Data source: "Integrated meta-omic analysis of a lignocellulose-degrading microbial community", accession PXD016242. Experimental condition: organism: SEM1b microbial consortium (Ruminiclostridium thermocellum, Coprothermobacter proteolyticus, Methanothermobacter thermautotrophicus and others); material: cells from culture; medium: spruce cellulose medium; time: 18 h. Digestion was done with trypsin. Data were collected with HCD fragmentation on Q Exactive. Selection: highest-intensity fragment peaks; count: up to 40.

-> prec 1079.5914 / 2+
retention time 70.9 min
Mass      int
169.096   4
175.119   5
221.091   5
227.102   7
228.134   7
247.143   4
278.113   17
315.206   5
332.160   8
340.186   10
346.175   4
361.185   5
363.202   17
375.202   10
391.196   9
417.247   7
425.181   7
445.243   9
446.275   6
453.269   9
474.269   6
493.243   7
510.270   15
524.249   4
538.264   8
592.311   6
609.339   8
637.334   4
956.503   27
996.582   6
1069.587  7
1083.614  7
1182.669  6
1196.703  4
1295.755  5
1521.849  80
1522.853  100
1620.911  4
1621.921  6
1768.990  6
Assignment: YGGIFVPELLIPALEELER 99%
Modified residues: none; Molecular formula: C102H160N22O29; Error: -1.8 ppm; Explained intensity: 77%; Backbone bonds with an ion: 11 of 18; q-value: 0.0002; Protein: Tryptophan synthase beta chain 1 (trpB1, O27696); Residues: 10-28; Neutral mass: 2157.168 Da
Labelled peaks:
* 1522.853 = y13 iso1
* 1521.849 = y13
* 956.503 = y8
* 363.202 = a4
* 278.113 = b3
* 510.270 = a5
* 340.186 = int. PEL
* 375.202 = int. GGIF
* 453.269 = int. PELL
* 391.196 = b4
* 609.339 = a6
* 538.264 = b5
* 1069.587 = y9
* 228.134 = int. GGI
* 417.247 = y3
* 1621.921 = y14 iso1
* 1182.669 = y10
* 175.119 = y1
* 1295.755 = y11
* 221.091 = b2
* 1620.911 = y14
* 637.334 = b6